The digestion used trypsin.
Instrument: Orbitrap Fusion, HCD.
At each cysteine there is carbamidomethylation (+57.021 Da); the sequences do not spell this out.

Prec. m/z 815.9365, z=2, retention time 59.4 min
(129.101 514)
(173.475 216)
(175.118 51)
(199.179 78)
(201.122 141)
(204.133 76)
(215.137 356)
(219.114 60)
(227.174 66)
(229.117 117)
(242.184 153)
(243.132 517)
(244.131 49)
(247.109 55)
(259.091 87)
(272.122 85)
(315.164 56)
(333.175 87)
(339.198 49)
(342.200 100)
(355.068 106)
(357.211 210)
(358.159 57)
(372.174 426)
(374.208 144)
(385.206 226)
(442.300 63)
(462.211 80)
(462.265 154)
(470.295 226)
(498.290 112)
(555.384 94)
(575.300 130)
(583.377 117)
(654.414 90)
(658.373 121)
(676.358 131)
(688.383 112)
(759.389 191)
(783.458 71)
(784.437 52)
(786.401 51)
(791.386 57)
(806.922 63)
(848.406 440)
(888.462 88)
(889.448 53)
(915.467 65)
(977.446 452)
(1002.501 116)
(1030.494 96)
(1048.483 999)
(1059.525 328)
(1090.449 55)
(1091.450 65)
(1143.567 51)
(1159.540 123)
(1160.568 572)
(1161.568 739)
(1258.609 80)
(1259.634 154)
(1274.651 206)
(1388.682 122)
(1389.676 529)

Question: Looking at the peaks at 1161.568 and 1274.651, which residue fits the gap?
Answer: For a gap of 113.083, the match is leucine or isoleucine (L/I), with residue mass 113.084.

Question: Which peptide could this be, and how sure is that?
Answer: IKDLLAEGDVDSLSR - confident

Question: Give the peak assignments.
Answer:
y10	1048.483
y11	1161.568
y13	1389.676
y9	977.446
y8	848.406
b4	470.295
b3	357.211
y12	1274.651
y14²⁺	759.389
y4	462.265
b2	242.184
SL internal	201.122
y6	676.358
DL internal	229.117
b5	583.377
DLL internal	342.200
a5	555.384
b6	654.414
GDV internal	272.122
LL-CO internal	199.179
b7	783.458
LL internal	227.174
a4	442.300
p-H2O²⁺	806.922
y7	791.386
y1	175.118
y11-H2O	1143.567
b3-H2O	339.198
Probably co-isolated: LEEVTGNAELLEEGK (2+), giving y2 204.133, b2 243.132, y3 333.175, b3 372.174, y5 575.300, y6 688.383, y8 888.462, y9 1002.501, y10 1059.525, y11 1160.568, y12 1259.634, y13 1388.682